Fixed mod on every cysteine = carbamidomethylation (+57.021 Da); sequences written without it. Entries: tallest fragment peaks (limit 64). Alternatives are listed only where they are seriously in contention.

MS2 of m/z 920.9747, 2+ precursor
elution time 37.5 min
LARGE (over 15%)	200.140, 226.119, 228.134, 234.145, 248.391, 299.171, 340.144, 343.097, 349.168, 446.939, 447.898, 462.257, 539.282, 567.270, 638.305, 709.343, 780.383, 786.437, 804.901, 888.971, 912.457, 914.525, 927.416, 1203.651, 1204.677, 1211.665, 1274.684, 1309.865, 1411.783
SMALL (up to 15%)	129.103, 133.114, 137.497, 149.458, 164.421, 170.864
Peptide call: NIAMHAAAM[Oxidation]KPQVLDSK
Conf.: 99%
Other candidates: none close
Modified residues: oxidation on M9
Precursor mass error: +0.7 ppm
Intensity explained: 78%
Backbone bonds with an ion: 11 of 16
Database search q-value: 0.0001
Species: Helicobacter pylori
Neutral mass: 1839.935 Da
Peak labels:
b2: 228.13
y7: 786.44
b6: 638.31
b3: 299.17
precursor-CH4SO^2: 888.97
y2: 234.15
a2: 200.14
y11: 1203.65
b5: 567.27
y12: 1274.68
y4: 462.26
precursor-NH3^2: 912.46
b8: 780.38
b7: 709.34
y3: 349.17
y8: 914.53
b9: 927.42
internal-AMH: 340.14
internal-PQ: 226.12
y1-H2O: 129.10

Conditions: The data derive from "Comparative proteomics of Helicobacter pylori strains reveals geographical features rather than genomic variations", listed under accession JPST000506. Digestion: trypsin.